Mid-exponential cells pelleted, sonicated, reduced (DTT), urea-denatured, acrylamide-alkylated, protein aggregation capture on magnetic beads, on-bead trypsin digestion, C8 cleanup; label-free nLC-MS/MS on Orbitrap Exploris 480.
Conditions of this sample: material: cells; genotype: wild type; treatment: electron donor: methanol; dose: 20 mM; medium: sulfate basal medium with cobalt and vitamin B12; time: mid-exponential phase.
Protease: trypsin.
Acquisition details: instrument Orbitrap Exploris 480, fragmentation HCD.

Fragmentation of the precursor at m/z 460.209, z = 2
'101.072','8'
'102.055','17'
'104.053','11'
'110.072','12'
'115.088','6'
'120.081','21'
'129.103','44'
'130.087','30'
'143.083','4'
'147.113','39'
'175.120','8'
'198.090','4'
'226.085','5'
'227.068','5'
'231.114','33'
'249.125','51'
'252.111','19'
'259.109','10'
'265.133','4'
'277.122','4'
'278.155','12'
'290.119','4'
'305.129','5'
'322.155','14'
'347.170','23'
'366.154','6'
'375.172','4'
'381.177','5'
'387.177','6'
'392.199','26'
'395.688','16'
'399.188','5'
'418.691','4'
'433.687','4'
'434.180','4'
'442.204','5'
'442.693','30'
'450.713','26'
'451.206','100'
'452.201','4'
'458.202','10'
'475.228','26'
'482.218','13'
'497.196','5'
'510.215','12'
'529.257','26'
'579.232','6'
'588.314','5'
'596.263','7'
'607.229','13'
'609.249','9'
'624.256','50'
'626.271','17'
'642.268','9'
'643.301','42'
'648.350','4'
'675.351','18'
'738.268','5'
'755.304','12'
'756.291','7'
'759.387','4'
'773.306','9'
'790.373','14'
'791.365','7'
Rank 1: EFNHNMK
Match probability: 99%
Next best: none close
Modified residues: none
Chemical formula: C39H58N12O12S
Calculated mass: 918.4018 Da
Backbone bonds with an ion: 6 of 6
Protein: HD family phosphohydrolase (C3Y92_00340, A0A4P6HF39)
Residues whose order the peaks leave open: none
Ions assigned: y1 (147.113); y2 (278.155); y3 (392.199); y4 (529.257); y4 2+ (265.133); y5 (643.301); y5 2+ (322.155); y6 (790.373); y6 2+ (395.688); b2 (277.122); b5 (642.268); b6 (773.306); y1-H2O (129.103); y1-NH3 (130.087); y3-NH3 (375.172); y5-NH3 (626.271); y6-NH3 2+ (387.177); b2-H2O (259.109); b4-H2O (510.215); b5-H2O (624.256); b6-H2O (755.304); a1 (102.055); a2 (249.125); precursor-H2O 2+ (451.206); internal-NH (252.111); internal-NHN (366.154); internal-NHNM (497.196); Imm-M (104.053); Imm-H (110.072); Imm-F (120.081)